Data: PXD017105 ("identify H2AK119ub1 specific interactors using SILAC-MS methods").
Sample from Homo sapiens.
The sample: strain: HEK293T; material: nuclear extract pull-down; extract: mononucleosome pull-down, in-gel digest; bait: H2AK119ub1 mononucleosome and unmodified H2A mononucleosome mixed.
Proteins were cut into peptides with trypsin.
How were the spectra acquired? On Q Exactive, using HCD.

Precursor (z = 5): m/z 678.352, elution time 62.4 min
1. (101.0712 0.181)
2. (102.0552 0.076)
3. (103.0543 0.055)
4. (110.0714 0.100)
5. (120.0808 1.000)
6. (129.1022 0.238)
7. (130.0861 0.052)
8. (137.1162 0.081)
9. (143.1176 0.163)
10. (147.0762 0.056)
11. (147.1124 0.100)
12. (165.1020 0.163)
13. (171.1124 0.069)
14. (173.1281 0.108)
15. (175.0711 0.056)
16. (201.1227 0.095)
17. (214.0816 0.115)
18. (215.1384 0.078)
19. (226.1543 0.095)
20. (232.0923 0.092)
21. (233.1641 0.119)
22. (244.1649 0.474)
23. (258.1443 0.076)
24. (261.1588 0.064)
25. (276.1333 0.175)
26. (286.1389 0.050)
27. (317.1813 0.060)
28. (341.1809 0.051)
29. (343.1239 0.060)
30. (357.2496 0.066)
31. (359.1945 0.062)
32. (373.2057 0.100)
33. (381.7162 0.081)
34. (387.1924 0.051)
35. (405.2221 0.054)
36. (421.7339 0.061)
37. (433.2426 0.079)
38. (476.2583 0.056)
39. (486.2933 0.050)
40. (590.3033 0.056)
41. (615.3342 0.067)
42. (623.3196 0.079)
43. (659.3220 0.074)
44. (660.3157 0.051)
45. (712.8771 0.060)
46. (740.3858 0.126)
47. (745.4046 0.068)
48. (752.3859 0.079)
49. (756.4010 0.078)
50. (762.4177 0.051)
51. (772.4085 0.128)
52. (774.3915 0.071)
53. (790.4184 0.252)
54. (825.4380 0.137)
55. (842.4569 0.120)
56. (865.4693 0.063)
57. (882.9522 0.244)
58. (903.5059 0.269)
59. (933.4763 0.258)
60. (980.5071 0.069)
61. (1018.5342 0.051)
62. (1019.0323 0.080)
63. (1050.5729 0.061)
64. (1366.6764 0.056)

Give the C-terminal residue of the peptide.
Lysine (K).

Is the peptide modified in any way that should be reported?
Yes. Modification entry: deamidation on N17.

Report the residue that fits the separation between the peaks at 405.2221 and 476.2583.
Measured gap 71.0362 versus residue mass 71.0371: a match to alanine (A).

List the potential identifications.
GPHLANSILFQSSGLTN(deam)GIIEEKDIHEELPK [0.99]

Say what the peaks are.
* 101.0712 = imm. Q
* 102.0552 = imm. E
* 110.0714 = imm. H
* 120.0808 = imm. F
* 129.1022 = y1-H2O
* 130.0861 = y1-NH3
* 143.1176 = int GL-CO
* 147.0762 = int SS-CO
* 147.1124 = y1
* 171.1124 = int GL
* 173.1281 = int SI-CO
* 175.0711 = int SS
* 201.1227 = int SI
* 214.0816 = int SSG-H2O
* 215.1384 = int LT
* 226.1543 = y2-H2O
* 232.0923 = int SSG
* 233.1641 = int LF-CO
* 244.1649 = y2
* 258.1443 = int EK
* 261.1588 = int LF
* 276.1333 = int FQ
* 286.1389 = int N(deam)GI
* 357.2496 = y3
* 359.1945 = int SGLT
* 405.2221 = b4
* 433.2426 = y7++
* 476.2583 = b5
* 486.2933 = y4
* 590.3033 = b6
* 615.3342 = y5
* 659.3220 = b7-H2O
* 660.3157 = b7-NH3
* 740.3858 = y12++
* 752.3859 = y6
* 772.4085 = b8-H2O
* 790.4184 = b8
* 825.4380 = y14++
* 865.4693 = y7
* 882.9522 = y15++
* 903.5059 = b9
* 933.4763 = y16++
* 980.5071 = y8
* 1018.5342 = y18++
* 1019.0323 = y18++ M+1
* 1050.5729 = b10
* 1366.6764 = y11

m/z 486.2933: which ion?
The signal at m/z 486.2933 is annotated y4: the last 4 residues (ELPK), charge 1+.

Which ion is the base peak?
mz=120.0808; ion=imm. F; description=the immonium ion of phenylalanine

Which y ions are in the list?
y1, y2, y3, y4, y5, y6, y7, y8, y11, y12, y14, y15, y16 and y18.

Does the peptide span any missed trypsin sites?
n = 1; after K23.